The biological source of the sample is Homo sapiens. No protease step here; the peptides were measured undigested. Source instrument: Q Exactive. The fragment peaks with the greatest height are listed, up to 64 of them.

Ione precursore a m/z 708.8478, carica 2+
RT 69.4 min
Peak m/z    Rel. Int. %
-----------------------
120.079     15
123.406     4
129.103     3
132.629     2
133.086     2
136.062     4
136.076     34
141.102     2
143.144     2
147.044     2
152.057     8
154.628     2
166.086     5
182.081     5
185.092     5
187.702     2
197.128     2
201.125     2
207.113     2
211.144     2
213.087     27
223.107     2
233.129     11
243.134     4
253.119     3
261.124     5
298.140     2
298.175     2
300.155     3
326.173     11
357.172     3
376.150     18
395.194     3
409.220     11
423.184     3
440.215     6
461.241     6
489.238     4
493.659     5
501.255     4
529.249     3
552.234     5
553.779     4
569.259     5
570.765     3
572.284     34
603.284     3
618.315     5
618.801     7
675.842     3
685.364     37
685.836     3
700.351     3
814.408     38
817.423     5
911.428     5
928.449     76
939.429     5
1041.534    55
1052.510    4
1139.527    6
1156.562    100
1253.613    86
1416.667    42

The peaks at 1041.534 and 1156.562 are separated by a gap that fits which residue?
Difference 115.028, in line with aspartate (D) (residue mass 115.027).

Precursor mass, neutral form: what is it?
First m/z − 1.00728, then × 2: 1415.681 Da.

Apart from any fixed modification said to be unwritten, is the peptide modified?
No modifications to list.

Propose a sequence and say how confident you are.
YPDLNEIYRSF
Estimated probability: 99%

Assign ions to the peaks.
120.079 is imm. F, 136.076 is imm. Y, 166.086 is y1, 185.092 is internal-PD-28, 213.087 is internal-PD, 233.129 is a2, 243.134 is internal-EI, 253.119 is y2, 261.124 is b2, 326.173 is internal-PDL, 376.150 is b3, 409.220 is y3, 440.215 is internal-PDLN, 461.241 is a4, 489.238 is b4, 569.259 is internal-PDLNE, 572.284 is y4, 603.284 is b5, 618.315 is y10-18^2+, 618.801 is y10-17^2+, 685.364 is y5, 814.408 is y6, 911.428 is y7-17, 928.449 is y7, 1041.534 is y8, 1139.527 is y9-17, 1156.562 is y9, 1253.613 is y10